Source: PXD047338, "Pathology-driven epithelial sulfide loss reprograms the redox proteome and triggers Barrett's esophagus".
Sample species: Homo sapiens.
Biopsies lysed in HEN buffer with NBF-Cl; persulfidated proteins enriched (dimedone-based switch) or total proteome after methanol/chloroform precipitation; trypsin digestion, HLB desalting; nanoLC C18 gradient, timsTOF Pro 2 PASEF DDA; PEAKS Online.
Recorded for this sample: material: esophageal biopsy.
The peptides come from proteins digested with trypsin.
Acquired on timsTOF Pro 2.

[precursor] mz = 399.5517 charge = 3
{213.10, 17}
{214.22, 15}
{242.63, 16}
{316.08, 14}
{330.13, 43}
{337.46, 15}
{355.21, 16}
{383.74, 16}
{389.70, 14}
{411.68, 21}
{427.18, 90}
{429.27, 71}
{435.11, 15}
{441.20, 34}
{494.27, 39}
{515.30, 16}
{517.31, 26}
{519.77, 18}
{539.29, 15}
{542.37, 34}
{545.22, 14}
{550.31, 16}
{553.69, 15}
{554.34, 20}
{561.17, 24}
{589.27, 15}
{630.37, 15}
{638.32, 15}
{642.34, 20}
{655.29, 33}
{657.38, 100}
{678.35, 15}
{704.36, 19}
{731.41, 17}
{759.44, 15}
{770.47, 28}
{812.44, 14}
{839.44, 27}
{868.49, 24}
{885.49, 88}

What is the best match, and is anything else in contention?
PDVDLDLKGPK, probability 0.95

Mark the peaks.
y5 = 542.37; y6 +D = 657.38; y7 +L = 770.47; y8 +D = 885.49; y10++ +DV = 550.31; b4 = 427.18; b6 +LD = 655.29; y8-NH3 = 868.49

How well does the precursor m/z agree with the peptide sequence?
theoretical_mz=399.5556; error=-9.7 ppm.

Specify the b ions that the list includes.
b4 and b6.

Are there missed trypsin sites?
n = 1; after K8.

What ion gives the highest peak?
m/z 657.38 is assigned as y6, that is, the last 6 residues (DLKGPK), charge 1+.